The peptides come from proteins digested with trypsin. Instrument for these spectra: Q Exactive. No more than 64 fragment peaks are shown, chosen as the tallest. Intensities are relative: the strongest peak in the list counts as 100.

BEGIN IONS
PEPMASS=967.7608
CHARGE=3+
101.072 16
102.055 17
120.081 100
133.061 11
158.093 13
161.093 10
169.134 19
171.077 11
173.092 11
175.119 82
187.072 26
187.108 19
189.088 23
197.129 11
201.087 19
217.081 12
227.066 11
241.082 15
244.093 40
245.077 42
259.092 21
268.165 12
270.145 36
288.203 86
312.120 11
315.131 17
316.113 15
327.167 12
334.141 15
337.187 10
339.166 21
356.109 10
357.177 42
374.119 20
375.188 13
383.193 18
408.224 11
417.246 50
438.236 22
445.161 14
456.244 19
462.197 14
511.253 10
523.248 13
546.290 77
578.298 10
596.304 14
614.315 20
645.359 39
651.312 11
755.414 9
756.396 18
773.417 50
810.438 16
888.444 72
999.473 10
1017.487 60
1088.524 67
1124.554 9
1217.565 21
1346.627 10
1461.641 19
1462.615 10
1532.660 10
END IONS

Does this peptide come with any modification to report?
Yes, this peptide has phosphorylation on T7.

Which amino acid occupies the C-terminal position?
Arginine (R)

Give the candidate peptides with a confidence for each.
TSVSVGT[Phospho]PVADQFADEEAEDQVEELR
Conf.: very high
Also possible: nothing close

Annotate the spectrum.
101.07 immonium Q | 102.06 immonium E | 120.08 immonium F | 158.09 y1-NH3 | 161.09 a2 | 169.13 int. PV-CO | 171.08 b2-H2O | 173.09 int. EA-CO | 175.12 y1 | 187.07 int. AD | 187.11 int. SV | 189.09 b2 | 197.13 int. PV | 201.09 int. EA | 217.08 int. DE-CO | 227.07 int. DE-H2O | 241.08 int. EE-H2O | 244.09 int. DQ | 245.08 int. DE | 259.09 int. EE | 268.17 int. PVA | 270.15 b3-H2O | 288.20 y2 | 315.13 int. ADQ | 316.11 int. ADE | 334.14 int. FAD | 356.11 int. DEE-H2O | 357.18 b4-H2O | 374.12 int. DEE | 375.19 b4 | 383.19 int. PVAD | 417.25 y3 | 445.16 int. ADEE | 456.24 b5-H2O | 462.20 int. ADQF | 511.25 int. PVADQ | 546.29 y4 | 614.32 b7-H3PO4 | 645.36 y5 | 755.41 y6-H2O | 756.40 y6-NH3 | 773.42 y6 | 810.44 b9-H3PO4 | 888.44 y7 | 999.47 y8-H2O | 1017.49 y8 | 1088.52 y9 | 1124.55 b12-H3PO4 | 1217.57 y10 | 1461.64 y12 | 1532.66 y13

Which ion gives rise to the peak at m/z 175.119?
Ion: y1. m/z: 175.119. Corresponds to the last residue (R), charge 1+.

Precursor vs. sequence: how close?
The m/z calculates to 967.7606, so the error is +0.2 ppm.

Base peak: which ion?
That's immonium F at m/z 120.081, in other words the immonium ion of phenylalanine.